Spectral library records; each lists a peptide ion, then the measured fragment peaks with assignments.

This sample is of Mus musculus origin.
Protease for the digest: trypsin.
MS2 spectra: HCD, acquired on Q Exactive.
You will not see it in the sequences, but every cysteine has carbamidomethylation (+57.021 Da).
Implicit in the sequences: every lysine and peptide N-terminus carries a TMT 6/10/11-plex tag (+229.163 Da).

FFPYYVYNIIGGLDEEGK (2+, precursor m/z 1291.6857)
120.081 39 F immonium
136.076 84 Y immonium
161.929 10
173.150 17
175.119 10
175.157 22
176.160 57
186.153 55
188.160 117
229.167 12
230.170 999 whole tag
233.129 92 internal PY-CO
235.144 18 internal YV-CO
261.123 98 internal PY
263.139 15 internal YV
278.113 20 internal YN
307.455 10
349.244 276 a1
376.255 19
376.276 104 y1
377.239 568 b1
391.197 11 internal YNI
424.187 95 internal PYY
433.298 219 y2
476.764 12
480.317 11
495.261 18
496.313 190 a2
504.281 12 internal YNII
523.256 21 internal PYYV
524.308 344 b2
543.259 13
562.340 62 y3
673.370 39 y4-H2O
691.384 126 y4
756.431 66 a4
784.425 82 b4
800.360 15 internal PYYVYN
806.410 68 y5
914.454 12
919.494 100 y6
947.490 97 b5
976.515 52 y7
1033.535 105 y8
1046.554 65 b6
1146.616 52 y9
1323.658 38 b8
1373.750 14 y11
1377.725 12
2003.759 14
2096.543 14
2381.466 13
2639.605 16
Match confidence: 99%

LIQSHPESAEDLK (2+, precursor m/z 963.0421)
110.072 112 H immonium
111.393 22
111.642 19
146.309 18
159.076 25 internal SA
175.157 19
176.160 46
186.153 27
187.678 21
188.160 48
199.108 39 internal PE-CO
218.563 19
227.104 28 internal PE
230.171 999 whole tag
237.478 23
239.153 17
242.149 28 internal IQ
265.345 20
294.126 20
304.642 21
315.260 303 a1
343.255 720 b1
347.126 32
376.276 285 y1
428.344 156 a2
456.339 447 b2
473.365 29
489.361 863 y2
493.284 20
556.399 60 a3
584.397 419 b3
604.389 149 y3
618.827 35 y9-H2O++
629.241 39 internal PESAED
643.433 103 a4
653.419 94 b4-H2O
671.430 425 b4
717.397 21
733.431 98 y4
762.485 33
780.493 255 a5
790.476 90 b5-H2O
804.468 26 y5
808.490 180 b5
891.497 147 y6
960.466 42
1020.538 75 y7
1117.595 355 y8
1211.746 22
1341.694 37 y10
1436.724 42 b11
1767.937 31
Match confidence: 99%

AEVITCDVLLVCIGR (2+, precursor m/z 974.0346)
112.087 34 R-NH3 immonium
133.043 33 C(cam) immonium
157.108 22 y1-H2O
158.093 54 y1-NH3
172.108 24
175.119 130 y1
176.160 32
185.165 26 internal VI-CO
186.153 46
188.160 81
213.160 33 internal VI
215.114 29 y2-NH3
227.176 22 internal LL
230.170 597 whole tag
232.141 60 y2
246.127 104 internal CI-CO
260.107 32 internal VC
273.213 235 a1
274.122 34 internal CI
276.065 48 internal CD
282.182 28
286.103 30
301.208 369 b1
345.225 42 y3
372.229 26
373.191 49 internal LVC
375.133 32 internal CDV
376.276 21
377.113 98 internal TCD
402.255 241 a2
429.246 22
430.250 999 b2
488.229 41 y4-NH3
501.324 191 a3
505.256 95 y4
509.758 30
529.319 500 b3
559.293 43
559.794 49
589.265 25
604.325 60 y5
614.408 41 a4
642.403 304 b4
717.408 40 y6
725.440 28 b5-H2O
743.451 75 b5
830.493 55 y7
903.482 21 b6
929.561 270 y8
1018.509 220 b7
1044.591 30 y9
1117.578 75 b8
1204.618 45 y10
1230.661 54 b9
1305.665 89 y11
1306.670 100 y11 M+1
1344.746 24
1418.749 76 y12
1517.822 30 y13
1518.818 44 y13 M+1
1647.862 23
1789.941 26
1790.945 45
1791.942 56
Match confidence: 99%